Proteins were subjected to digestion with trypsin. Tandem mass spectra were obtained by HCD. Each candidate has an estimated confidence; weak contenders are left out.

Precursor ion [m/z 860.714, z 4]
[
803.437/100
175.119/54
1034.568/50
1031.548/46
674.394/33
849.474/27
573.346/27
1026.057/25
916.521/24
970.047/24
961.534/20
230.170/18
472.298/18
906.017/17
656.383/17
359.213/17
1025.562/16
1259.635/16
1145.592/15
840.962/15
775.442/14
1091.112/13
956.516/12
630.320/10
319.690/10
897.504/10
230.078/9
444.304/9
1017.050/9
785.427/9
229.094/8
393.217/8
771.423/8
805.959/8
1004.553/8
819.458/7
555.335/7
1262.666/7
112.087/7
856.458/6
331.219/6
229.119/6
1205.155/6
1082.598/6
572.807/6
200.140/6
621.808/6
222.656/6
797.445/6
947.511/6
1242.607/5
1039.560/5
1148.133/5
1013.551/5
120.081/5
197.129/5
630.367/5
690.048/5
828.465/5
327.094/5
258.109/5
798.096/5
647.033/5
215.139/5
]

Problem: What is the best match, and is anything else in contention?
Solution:
1. (tmt)-ELTTEIDNNIEQISSYK(tmt)SEITELRR [90%]

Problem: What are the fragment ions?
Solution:
| m/z | ion |
|---|---|
| 112.087 | imm R-17 |
| 175.119 | y1 |
| 197.129 | internal LT-18 |
| 215.139 | internal LT |
| 222.656 | y3^2+ |
| 229.094 | internal NN |
| 229.119 | internal ID |
| 230.078 | internal DN |
| 230.170 | tag ion |
| 258.109 | internal EQ |
| 331.219 | y2 |
| 359.213 | b1 |
| 444.304 | y3 |
| 472.298 | b2 |
| 555.335 | b3-18 |
| 573.346 | b3 |
| 647.033 | y14^3+ |
| 656.383 | b4-18 |
| 674.394 | b4 |
| 690.048 | y15^3+ |
| 775.442 | a5 |
| 785.427 | b5-18 |
| 797.445 | y11-17^2+ |
| 803.437 | b5 |
| 805.959 | y11^2+ |
| 840.962 | y12-17^2+ |
| 849.474 | y12^2+ |
| 856.458 | p-17^4+ |
| 897.504 | y13-17^2+ |
| 906.017 | y13^2+ |
| 916.521 | b6 |
| 961.534 | y14-17^2+ |
| 970.047 | y14^2+ |
| 1025.562 | y15-18^2+ |
| 1026.057 | y15-17^2+ |
| 1031.548 | b7 |
| 1034.568 | y15^2+ |
| 1082.598 | y16-17^2+ |
| 1091.112 | y16^2+ |
| 1145.592 | b8 |
| 1148.133 | y17^2+ |
| 1205.155 | y18^2+ |
| 1242.607 | b9-17 |
| 1259.635 | b9 |
| 1262.666 | b18^2+ |

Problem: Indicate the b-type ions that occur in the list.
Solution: b1, b2, b3, b4, b5, b6, b7, b8, b9 and b18.